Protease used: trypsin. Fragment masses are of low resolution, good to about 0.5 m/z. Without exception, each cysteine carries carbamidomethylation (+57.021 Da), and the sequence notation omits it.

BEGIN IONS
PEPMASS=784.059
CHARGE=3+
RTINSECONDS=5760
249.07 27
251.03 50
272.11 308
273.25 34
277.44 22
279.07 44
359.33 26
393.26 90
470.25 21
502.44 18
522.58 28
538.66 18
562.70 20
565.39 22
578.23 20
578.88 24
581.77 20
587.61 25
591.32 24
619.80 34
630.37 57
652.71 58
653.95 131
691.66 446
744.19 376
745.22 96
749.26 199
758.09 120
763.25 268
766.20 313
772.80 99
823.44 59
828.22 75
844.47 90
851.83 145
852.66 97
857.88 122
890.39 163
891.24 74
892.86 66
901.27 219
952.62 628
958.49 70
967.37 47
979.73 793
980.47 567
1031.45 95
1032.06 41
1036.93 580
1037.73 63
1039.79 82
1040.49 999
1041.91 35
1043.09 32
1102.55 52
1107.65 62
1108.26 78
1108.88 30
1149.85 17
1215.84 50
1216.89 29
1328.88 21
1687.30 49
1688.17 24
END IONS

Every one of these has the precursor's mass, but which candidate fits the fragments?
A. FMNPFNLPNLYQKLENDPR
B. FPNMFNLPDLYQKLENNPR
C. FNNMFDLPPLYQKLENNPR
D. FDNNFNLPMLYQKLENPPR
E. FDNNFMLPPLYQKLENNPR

FMNPFNLPNLYQKLENDPR, candidate A. b and y ion matches: 12 for A, 8 for B, 7 for C, 3 for D and 6 for E.

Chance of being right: 0.99
Ions assigned: {"b17++": 1040.49, "y16++": 979.73, "y17++": 1036.93, "y17+++": 691.66, "y12++": 744.19, "y2": 272.11, "b14-H2O++": 851.83, "y14++": 857.88, "b17-NH3++ or b17-H2O++": 1031.45, "b3": 393.26, "y5": 630.37, "b2": 279.07, "y9++": 581.77}